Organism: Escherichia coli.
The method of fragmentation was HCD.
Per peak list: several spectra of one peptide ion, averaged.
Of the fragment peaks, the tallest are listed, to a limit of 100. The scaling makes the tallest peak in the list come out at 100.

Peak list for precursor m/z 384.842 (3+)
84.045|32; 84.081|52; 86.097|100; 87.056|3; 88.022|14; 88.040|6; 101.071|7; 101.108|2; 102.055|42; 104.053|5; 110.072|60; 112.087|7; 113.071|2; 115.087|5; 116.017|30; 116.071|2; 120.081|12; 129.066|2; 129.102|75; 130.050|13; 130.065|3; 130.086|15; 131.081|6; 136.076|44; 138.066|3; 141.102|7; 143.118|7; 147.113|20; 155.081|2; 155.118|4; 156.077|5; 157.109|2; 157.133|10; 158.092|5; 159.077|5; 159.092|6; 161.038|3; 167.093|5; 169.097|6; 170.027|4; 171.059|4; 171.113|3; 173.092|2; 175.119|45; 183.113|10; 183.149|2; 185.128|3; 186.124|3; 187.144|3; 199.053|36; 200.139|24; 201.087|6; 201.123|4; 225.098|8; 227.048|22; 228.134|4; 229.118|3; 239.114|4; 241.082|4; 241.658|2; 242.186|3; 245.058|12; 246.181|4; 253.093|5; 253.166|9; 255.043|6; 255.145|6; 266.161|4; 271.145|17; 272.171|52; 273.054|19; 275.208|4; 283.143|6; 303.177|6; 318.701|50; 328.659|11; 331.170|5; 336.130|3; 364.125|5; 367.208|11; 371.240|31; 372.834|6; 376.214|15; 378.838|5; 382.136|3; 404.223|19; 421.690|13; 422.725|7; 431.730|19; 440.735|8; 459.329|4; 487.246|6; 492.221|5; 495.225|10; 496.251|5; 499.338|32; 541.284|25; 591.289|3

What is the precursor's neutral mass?
It is 1151.504 Da, since (m/z − 1.00728) × 3 gives that value.

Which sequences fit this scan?
1. C(+39.99)EEN(+0.98)HKVPR (99%)

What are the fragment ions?
Imm-E-H2O 84.045
Imm-K-NH3 84.081
Imm-K 101.108
Imm-E 102.055
Imm-H 110.072
Imm-R-NH3 112.087
a1 116.017
y1-H2O 157.109
y1-NH3 158.092
y1 175.119
y3(2+) 186.124
y4-NH3(2+) 241.658
a2 245.058
b2-H2O 255.043
y2-NH3 255.145
y2 272.171
b2 273.054
y5(2+) 318.701
int EN(+0.98)H-H2O 364.125
y3 371.240
y6(2+) 376.214
parent-H2O(3+) 378.838
int EN(+0.98)H 382.136
y7-H2O(2+) 431.730
y7(2+) 440.735
y8-H2O(2+) 496.251
y4 499.338

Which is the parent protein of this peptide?
Putative NAD(P)H nitroreductase YdjA (ydjA, P0ACY1), residues 96 to 104.

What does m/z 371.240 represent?
mz=371.240; ion=y3; description=the last 3 residues (VPR), charge 1+